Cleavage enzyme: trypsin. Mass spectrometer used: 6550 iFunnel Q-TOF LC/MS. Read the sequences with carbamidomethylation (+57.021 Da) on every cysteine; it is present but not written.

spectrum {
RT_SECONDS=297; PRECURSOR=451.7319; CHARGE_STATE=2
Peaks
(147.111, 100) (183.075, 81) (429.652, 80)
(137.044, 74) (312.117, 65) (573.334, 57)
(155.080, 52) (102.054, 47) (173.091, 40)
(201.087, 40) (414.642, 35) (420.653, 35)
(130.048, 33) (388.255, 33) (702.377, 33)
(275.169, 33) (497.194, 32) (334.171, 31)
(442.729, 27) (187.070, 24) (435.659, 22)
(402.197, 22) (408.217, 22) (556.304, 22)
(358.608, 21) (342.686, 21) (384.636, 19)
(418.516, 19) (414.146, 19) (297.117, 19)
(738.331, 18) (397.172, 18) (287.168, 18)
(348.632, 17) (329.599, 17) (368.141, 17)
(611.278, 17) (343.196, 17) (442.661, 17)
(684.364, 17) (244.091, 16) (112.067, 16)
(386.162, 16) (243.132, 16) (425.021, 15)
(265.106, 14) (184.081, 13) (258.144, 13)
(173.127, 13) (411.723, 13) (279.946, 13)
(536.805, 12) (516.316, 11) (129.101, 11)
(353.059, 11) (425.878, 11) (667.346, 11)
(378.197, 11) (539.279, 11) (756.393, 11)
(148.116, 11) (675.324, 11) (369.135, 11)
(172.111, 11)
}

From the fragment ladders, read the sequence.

Precursor at m/z 451.7319 and 2+, hence neutral mass 901.449 Da.

In the y series, reading runs from the C-terminus and begins at water plus a proton (19.018):
y1 147.111: +128.093 = K
y2 275.169: +128.058 = Q
y3 388.255: +113.086 = L/I
y4 516.316: +128.061 = Q
y5 573.334: +57.018 = G
y6 702.377: +129.043 = E
From the last y ion to the intact peptide (MH+): 200.08 = a gap that fits A + E (order open)

Combined: [200.08 Da]EGQLQK. These steps give only the mass of each gap. Read L as L or I.

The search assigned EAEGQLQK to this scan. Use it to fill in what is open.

200.08 = EA (calculated 200.080)
Calculated mass 901.451 Da; observed 901.449 Da.

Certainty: confident
Explained peaks: 102.054 -> a1 | 129.101 -> y1-H2O | 147.111 -> y1 | 148.116 -> y1 M+1 | 173.091 -> a2 | 183.075 -> b2-H2O | 187.070 -> int. EG | 201.087 -> b2 | 258.144 -> y2-NH3 | 275.169 -> y2 | 287.168 -> y5^2+ | 312.117 -> b3-H2O | 342.686 -> y6-H2O^2+ | 369.135 -> b4-H2O | 388.255 -> y3 | 442.729 -> prec-H2O^2+ | 497.194 -> b5-H2O | 516.316 -> y4 | 556.304 -> y5-NH3 | 573.334 -> y5 | 611.278 -> b6-NH3 | 684.364 -> y6-H2O | 702.377 -> y6 | 738.331 -> b7-H2O | 756.393 -> y7-NH3